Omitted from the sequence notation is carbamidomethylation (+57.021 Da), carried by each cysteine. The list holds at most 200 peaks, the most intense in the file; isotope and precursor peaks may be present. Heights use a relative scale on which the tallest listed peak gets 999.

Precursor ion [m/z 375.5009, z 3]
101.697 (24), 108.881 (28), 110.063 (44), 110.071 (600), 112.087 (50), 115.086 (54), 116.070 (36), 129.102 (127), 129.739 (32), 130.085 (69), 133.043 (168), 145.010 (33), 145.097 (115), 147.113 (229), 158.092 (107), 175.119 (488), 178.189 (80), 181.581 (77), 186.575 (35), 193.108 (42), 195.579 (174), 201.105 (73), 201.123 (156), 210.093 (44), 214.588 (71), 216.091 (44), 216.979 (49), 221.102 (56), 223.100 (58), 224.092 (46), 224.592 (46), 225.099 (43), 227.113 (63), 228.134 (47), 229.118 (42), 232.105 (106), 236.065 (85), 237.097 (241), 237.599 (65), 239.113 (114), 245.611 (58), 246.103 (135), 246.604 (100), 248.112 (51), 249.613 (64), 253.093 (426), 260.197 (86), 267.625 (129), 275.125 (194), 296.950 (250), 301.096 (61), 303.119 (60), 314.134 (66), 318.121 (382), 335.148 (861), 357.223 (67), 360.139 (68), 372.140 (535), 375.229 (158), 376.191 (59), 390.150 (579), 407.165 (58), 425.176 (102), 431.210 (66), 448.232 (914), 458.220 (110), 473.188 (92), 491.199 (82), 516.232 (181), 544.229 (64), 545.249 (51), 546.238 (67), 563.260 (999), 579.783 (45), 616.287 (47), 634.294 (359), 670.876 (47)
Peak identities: 563.26 y4, 448.23 y3, 335.15 y2, 110.07 immonium H, 390.15 b3, 372.14 b3-H2O, 175.12 y1, 253.09 b2, 318.12 y2-NH3, 634.29 y5, 237.10 b4-H2O(2+), 275.13 HH internal, 195.58 b3(2+), 133.04 immonium C(cam), 201.12 DL-CO internal, 246.10 b4(2+), 239.11 HT internal, 158.09 y1-NH3, 425.18 HTAD internal, 473.19 b4-H2O, 491.20 b4, 546.24 y4-NH3, 431.21 y3-NH3, 237.60 b4-H2O(2+) M+1, 544.23 b5-H2O, 221.10 HT-H2O internal, 545.25 y4-H2O, 112.09 immonium R-NH3, 616.29 y5-H2O, 225.10 a2, 229.12 DL internal, 186.58 b3-H2O(2+)
Rank 1: DHHTADLCR
Confidence: 0.99
Modified residues: only the fixed ones | Elemental formula: C44H69N17O16S | Calculated mass: 1123.4829 Da | Intensity explained: 71% | Precursor neutral mass: 1123.481 Da

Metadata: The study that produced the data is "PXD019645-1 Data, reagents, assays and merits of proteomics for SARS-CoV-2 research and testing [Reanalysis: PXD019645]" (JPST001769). The proteins underwent trypsin digestion. Tandem mass spectra were obtained on Orbitrap Fusion Lumos.